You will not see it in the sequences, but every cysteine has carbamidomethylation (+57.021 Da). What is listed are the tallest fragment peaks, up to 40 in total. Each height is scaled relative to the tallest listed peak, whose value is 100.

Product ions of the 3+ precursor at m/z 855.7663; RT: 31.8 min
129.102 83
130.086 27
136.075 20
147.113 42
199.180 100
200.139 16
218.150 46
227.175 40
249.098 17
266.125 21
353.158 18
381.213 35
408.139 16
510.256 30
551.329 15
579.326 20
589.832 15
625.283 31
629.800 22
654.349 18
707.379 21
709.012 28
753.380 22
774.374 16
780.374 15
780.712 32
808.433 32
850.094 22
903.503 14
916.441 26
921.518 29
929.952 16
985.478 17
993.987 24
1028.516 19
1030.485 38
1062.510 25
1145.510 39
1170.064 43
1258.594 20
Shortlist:
1) LLSQHQTIKEEIDNYKDEYAK [99%]
PTMs: none | Molecular formula: C113H177N29O39 | Monoisotopic mass: 2564.2758 Da | Precursor error: +0.5 ppm | Intensity explained: 95% | Cleavages seen: 17 of 20 | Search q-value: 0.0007 | Neutral mass: 2564.277 Da | Stretches of unproven order: S3-Q4, K9-E10
Peaks accounted for:
129.102 83 y1-H2O
130.086 27 y1-NH3
136.075 20 immonium Y
147.113 42 y1
199.180 100 a2
200.139 16 y2-H2O
218.150 46 y2
227.175 40 b2
249.098 17 n/a
266.125 21 int QH
353.158 18 int SQH
381.213 35 y3
408.139 16 int DEY
510.256 30 y4
551.329 15 a5
579.326 20 b5
589.832 15 b10++
625.283 31 y5
629.800 22 y10++
654.349 18 b11++
707.379 21 b6
709.012 28 n/a
753.380 22 y6
774.374 16 n/a
780.374 15 y19+++
780.712 32 y19+++ 13C
808.433 32 b7
850.094 22 precursor-NH3+++
903.503 14 b8-H2O
916.441 26 y7
921.518 29 b8
929.952 16 y15++
985.478 17 y16-NH3++
993.987 24 y16++
1028.516 19 b17++
1030.485 38 y8
1062.510 25 y17++
1145.510 39 y9
1170.064 43 y19++
1258.594 20 y10

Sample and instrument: Peptides were produced with trypsin as the protease. Spectrometer: Orbitrap Fusion.